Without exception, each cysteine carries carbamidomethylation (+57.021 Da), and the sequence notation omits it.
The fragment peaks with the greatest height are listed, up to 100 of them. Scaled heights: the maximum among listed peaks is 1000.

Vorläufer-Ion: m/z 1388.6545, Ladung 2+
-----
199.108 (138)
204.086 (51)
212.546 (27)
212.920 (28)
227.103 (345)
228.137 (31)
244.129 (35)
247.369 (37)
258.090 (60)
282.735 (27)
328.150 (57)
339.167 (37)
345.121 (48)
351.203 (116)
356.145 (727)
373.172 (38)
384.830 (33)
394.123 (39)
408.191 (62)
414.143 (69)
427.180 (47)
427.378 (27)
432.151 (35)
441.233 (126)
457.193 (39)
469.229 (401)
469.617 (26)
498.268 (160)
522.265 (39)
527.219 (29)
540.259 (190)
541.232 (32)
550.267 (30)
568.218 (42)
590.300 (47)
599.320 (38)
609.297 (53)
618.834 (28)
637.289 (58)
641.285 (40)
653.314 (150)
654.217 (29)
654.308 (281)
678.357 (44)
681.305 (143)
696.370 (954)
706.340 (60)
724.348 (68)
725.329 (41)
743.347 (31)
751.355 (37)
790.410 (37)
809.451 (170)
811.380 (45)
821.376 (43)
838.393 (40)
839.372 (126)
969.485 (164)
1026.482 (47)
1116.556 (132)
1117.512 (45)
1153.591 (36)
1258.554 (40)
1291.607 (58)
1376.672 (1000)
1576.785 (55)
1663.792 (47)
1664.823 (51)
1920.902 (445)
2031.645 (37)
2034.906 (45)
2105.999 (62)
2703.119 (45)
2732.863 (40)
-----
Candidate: TTPEEIANPCSSIPYFCLPTFGFK 0.99
Molecular formula: C127H186N28O38S2
Calculated mass: 2775.2924 Da
Share of listed intensity explained: 75%
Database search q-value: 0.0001
Source protein: Integrin beta-6 (ITGB6, P18564)
Location: 188-211
Taxon: Homo sapiens
Ions assigned: int TP (199.11), int PE (227.10), int PC (258.09), int TPE (328.15), int PCS (345.12), y3 (351.20), int PEE (356.15), int PYF (408.19), int PCSS (432.15), int TPEE (457.19), int PEEI (469.23), y4 (498.27), int PTFGF (550.27), int PYFC (568.22), y5 (599.32), b6-H2O (653.31), int PEEIAN (654.31), y6-H2O (678.36), int PYFCL (681.31), y6 (696.37), b7-H2O (724.35), y7 (809.45), b8-H2O (838.39), b8-NH3 (839.37), y8 (969.49), y9 (1116.56), y11 (1376.67), y13 (1576.79), y16 (1920.90), y18 (2106.00)

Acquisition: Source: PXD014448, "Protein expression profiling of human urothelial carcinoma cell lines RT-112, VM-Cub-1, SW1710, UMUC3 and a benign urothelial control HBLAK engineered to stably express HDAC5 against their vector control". Material from Homo sapiens was analysed. Sample details: strain: RT-112; material: cultured cells; genotype: empty vector control; health: urothelial carcinoma; medium: DMEM GlutaMAX with 10% fetal calf serum. Protease used: trypsin. Spectra were recorded on Q Exactive using HCD fragmentation.